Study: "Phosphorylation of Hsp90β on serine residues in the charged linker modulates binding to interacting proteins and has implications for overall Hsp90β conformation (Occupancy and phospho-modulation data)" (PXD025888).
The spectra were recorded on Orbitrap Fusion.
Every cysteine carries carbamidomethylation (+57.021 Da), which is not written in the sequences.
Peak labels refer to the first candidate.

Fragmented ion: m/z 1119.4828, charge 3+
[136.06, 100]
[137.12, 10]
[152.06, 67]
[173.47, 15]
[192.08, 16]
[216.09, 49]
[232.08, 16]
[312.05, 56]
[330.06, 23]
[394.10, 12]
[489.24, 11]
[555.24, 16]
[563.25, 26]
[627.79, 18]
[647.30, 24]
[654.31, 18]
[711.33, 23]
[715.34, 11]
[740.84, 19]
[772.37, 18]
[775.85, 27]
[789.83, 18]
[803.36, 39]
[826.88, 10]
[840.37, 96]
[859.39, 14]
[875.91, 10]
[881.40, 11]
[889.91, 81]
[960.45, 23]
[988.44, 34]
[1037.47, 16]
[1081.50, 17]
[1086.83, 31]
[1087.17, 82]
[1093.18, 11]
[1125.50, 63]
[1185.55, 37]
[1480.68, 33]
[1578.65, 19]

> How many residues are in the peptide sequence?
The peptide is 30 residues long.

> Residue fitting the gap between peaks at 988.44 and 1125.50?
The gap is 137.06, which matches histidine (H), residue mass 137.06.

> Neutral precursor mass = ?
Computed: 3355.427 Da. Method: (m/z − 1.00728) × 3.

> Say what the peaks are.
mz,ion
489.24,y4+
715.34,y6+
772.37,y7+
859.39,y8+
960.45,y9+
1185.55,y11+
1578.65,y14+
789.83,y14++
803.36,b7+
988.44,b9+
1125.50,b10+
563.25,b10++
647.30,b12++
711.33,b13++
775.85,b14++
840.37,b15++
889.91,b16++
627.79,y12-H3PO4++
1480.68,y14-H3PO4+
740.84,y14-H3PO4++
881.40,b16-NH3++
1037.47,b19-H3PO4++
1086.83,precursor-H3PO4+++
394.10,int(PES(ph))
555.24,int(PAQEE)
654.31,int(PAQEEV)
1087.17,precursor-H3PO4+++ isotope

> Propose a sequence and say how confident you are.
RSSEEVDGQHPAQEEVPES(ph)PQTSGPEAENR
Certainty: almost certain, 99%
Also possible: n/a

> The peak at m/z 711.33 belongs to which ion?
m/z 711.33 corresponds to b13++, i.e. the first 13 residues (RSSEEVDGQHPAQ), charge 2+.

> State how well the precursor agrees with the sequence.
We calculate m/z 1119.4815, so the error is +1.2 ppm.

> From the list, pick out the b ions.
b7, b9, b10, b12, b13, b14, b15 and b16.

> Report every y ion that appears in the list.
y4, y6, y7, y8, y9, y11 and y14.